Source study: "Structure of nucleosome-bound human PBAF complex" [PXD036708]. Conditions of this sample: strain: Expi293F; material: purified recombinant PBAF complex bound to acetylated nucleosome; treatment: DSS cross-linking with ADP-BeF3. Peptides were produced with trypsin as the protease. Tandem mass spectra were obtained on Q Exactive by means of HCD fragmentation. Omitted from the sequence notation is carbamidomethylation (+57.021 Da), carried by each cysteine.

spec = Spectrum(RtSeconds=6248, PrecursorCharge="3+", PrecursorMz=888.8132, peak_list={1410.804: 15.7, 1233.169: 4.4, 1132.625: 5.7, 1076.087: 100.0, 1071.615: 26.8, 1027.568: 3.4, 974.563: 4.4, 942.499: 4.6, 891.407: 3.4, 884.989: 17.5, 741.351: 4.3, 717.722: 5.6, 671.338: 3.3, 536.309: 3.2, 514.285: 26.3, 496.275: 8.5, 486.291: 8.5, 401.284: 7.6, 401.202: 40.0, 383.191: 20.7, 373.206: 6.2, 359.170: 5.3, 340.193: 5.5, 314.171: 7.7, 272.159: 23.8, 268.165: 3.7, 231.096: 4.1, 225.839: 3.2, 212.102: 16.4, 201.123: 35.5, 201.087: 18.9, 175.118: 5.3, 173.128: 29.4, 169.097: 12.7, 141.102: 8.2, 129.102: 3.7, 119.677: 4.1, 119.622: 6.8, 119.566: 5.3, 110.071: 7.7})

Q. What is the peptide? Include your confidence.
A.
#1 SLAEIPAVDPNFPNKPPLTFDIIR [0.99]

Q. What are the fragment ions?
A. 141.102 int. PA-CO, 169.097 int. PA, 173.128 a2, 175.118 y1, 201.087 int. AE, 201.123 b2, 212.102 int. PN, 268.165 int. PAV, 272.159 b3, 314.171 int. LAE, 359.170 int. PNF, 373.206 a4, 383.191 b4-H2O, 401.202 b4, 401.284 y3, 486.291 a5, 496.275 b5-H2O, 514.285 b5, 536.309 y9++, 671.338 int. PPLTFD, 884.989 y15++, 942.499 y16++, 974.563 y8, 1071.615 y9, 1076.087 y19++, 1132.625 y20++, 1410.804 y12

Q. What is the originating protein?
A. Protein polybromo-1 (PBRM1, Q86U86), residues 803 to 826.

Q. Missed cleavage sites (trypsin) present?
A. It has none.

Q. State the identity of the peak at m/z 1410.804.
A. m/z 1410.804 is assigned as y12, that is, the last 12 residues (PNKPPLTFDIIR), charge 1+.

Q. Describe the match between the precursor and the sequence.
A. Compared with the calculated m/z (888.8180), the error amounts to -5.4 ppm.